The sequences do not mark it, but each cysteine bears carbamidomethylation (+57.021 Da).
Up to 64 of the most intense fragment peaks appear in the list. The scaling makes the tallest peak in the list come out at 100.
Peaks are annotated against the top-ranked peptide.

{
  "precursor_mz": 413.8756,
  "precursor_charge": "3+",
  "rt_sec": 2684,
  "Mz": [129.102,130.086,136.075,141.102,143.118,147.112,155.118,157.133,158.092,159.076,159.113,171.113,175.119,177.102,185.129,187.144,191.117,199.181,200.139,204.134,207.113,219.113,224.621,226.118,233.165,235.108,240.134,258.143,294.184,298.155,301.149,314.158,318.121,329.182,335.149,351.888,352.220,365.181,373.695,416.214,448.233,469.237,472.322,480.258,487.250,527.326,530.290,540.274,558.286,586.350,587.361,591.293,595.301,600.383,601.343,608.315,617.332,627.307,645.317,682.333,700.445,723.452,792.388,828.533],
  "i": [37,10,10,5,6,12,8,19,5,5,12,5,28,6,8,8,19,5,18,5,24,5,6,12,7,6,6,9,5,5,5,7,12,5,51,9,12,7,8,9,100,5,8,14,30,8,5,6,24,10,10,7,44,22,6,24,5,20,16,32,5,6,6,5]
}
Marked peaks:
y1-NH3: 158.092
int TG: 159.076
y1: 175.119
int SF-CO: 207.113
y3++: 224.621
int SF: 235.108
b2-H2O: 240.134
b2: 258.143
y4++: 298.155
int TGAA: 301.149
b7-H2O++: 314.158
y2-NH3: 318.121
y2: 335.149
b4: 416.214
y3: 448.233
b5-H2O: 469.237
b5: 487.250
a6: 530.290
b6-H2O: 540.274
b6: 558.286
y4: 595.301
b7-H2O: 627.307
b7: 645.317
y5: 682.333
b8: 792.388
Best candidate: KETGAASFLCR
How sure: 99%
PTMs: only the fixed ones
Theoretical neutral mass: 1238.6078 Da
Intensity explained: 54%
Bonds covered: 8 of 10
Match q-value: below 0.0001
Measured neutral mass: 1238.605 Da
Residues whose order the peaks leave open: K1-E2, T3-G4

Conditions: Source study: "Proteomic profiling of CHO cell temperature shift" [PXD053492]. Material from Cricetulus griseus was analysed. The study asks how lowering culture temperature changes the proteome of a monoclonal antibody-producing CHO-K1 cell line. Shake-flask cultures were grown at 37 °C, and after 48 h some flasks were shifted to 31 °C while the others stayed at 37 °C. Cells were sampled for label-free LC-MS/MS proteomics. The sample: strain: CHO-K1 (monoclonal antibody producing); material: cells; medium: SFM-II; treatment: 37 °C (no shift). The peptides come from proteins digested with trypsin. Fragmentation: HCD; instrument: Orbitrap Eclipse.